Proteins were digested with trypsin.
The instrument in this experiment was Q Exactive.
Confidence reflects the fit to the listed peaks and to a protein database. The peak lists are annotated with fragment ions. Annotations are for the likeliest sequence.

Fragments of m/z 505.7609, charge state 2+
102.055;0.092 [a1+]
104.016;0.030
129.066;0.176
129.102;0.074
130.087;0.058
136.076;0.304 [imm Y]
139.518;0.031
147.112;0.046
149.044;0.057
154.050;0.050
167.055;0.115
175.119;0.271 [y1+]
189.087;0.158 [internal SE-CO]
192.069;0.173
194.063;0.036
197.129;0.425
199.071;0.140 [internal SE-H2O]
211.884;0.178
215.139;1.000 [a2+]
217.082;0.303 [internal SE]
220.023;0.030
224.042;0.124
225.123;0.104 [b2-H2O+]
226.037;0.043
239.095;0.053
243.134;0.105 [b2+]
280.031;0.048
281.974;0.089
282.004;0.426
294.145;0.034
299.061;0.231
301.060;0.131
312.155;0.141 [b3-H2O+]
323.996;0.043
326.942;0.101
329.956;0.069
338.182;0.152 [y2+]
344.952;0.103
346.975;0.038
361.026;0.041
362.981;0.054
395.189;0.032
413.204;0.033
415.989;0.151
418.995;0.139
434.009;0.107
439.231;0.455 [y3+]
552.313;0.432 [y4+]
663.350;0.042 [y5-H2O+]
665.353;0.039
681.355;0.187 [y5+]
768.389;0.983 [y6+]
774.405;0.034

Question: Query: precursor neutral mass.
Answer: With 1.00728 as the proton mass, (m/z − 1.00728) × 2 = 1009.507 Da.

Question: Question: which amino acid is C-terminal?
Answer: R, that is, arginine.

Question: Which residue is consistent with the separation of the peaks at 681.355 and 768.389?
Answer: It works out to 87.034, which fits serine (S) (residue mass 87.032).

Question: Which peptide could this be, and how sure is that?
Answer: EISELTYR [firm]

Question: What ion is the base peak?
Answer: m/z 215.139 is identified as a2+, representing the first 2 residues (EI), charge 1+, minus CO.

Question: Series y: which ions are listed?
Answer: y1, y2, y3, y4, y5 and y6.